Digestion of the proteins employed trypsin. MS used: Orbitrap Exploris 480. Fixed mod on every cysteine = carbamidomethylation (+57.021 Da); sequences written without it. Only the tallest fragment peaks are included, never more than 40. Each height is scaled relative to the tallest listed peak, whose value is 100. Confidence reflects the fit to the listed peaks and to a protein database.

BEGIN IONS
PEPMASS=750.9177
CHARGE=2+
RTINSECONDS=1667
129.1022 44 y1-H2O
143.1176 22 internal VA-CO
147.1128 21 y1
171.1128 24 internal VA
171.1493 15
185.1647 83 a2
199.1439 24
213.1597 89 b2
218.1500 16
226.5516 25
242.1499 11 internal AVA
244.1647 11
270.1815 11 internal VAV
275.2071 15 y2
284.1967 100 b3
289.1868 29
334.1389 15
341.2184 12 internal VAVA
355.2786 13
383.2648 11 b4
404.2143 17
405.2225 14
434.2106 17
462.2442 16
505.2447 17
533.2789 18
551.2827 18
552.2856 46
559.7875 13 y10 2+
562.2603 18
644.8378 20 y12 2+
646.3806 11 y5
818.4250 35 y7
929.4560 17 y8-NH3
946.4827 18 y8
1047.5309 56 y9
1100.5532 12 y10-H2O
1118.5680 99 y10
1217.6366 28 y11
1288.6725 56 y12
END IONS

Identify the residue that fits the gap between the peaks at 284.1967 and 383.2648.
Gap of 99.0681 observed, consistent with residue mass 99.0684 for valine (V).

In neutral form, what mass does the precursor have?
M = (m/z − 1.00728) × 2 = 1499.821 Da.

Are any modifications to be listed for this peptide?
Modifications to report: none.

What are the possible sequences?
IVAVATQGDEEIKK
Confidence in the match: 99%

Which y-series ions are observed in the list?
y1, y2, y5, y7, y8, y9, y10, y11 and y12.

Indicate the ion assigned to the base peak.
The m/z 284.1967 peak is b3, meaning the first 3 residues (IVA), charge 1+.

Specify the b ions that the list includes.
b2, b3 and b4.